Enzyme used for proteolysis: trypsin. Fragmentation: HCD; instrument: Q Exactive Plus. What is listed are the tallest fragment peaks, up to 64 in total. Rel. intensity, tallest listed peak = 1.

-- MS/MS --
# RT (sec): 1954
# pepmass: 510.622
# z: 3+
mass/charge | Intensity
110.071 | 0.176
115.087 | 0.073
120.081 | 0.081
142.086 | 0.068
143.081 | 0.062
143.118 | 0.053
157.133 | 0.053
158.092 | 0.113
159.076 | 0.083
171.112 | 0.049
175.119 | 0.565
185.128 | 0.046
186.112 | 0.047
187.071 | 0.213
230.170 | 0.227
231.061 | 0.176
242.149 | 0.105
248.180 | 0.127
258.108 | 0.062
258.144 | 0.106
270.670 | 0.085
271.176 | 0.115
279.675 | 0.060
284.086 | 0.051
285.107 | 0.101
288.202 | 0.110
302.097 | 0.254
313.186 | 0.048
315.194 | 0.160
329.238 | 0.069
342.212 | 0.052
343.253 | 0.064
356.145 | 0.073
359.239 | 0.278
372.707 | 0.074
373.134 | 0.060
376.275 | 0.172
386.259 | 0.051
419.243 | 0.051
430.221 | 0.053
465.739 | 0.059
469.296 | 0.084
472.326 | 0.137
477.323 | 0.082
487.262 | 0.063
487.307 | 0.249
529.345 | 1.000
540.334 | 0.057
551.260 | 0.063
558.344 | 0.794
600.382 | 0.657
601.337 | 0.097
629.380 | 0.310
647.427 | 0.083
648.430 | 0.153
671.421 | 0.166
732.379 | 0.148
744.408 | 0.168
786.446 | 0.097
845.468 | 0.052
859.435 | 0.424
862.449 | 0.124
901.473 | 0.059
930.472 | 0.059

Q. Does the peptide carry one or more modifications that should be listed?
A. Yes, this peptide carries a TMT 6/10/11-plex tag on the N-terminus.

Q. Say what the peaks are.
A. 175.119 is y1; 288.202 is y2; 359.239 is y3; 472.326 is y4; 529.345 is y5; 600.382 is y6; 671.421 is y7; 786.446 is y8; 901.473 is y9; 329.238 is b1; 386.259 is b2; 487.307 is b3; 558.344 is b4; 629.380 is b5; 744.408 is b6; 859.435 is b7; 930.472 is b8; 158.092 is y1-NH3; 271.176 is y2-NH3; 342.212 is y3-NH3; 469.296 is b3-H2O; 540.334 is b4-H2O; 115.087 is internal AA-CO; 143.081 is internal AA; 143.118 is internal GL-CO; 157.133 is internal LA-CO; 159.076 is internal GT; 171.112 is internal GL; 185.128 is internal LA; 187.071 is internal AD; 231.061 is internal DD; 242.149 is internal AGL; 258.108 is internal AAD; 302.097 is internal ADD; 313.186 is internal AAGL; 373.134 is internal AADD; 230.170 is whole tag

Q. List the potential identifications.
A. {"[+229.1629]-VGTAADDAAGLAIR": "99%"}

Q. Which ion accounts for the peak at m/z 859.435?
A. The peak at m/z 859.435 is the ion b7, which here means the first 7 residues (VGTAADD), charge 1+.

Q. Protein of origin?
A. Flagellin (DQK91_00320, A0A6P1ZKT9), residues 38 to 51; the same sequence is also encoded elsewhere (other genes: 3).

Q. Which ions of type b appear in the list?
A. b1, b2, b3, b4, b5, b6, b7 and b8.

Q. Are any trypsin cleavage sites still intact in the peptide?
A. Missed sites: 0.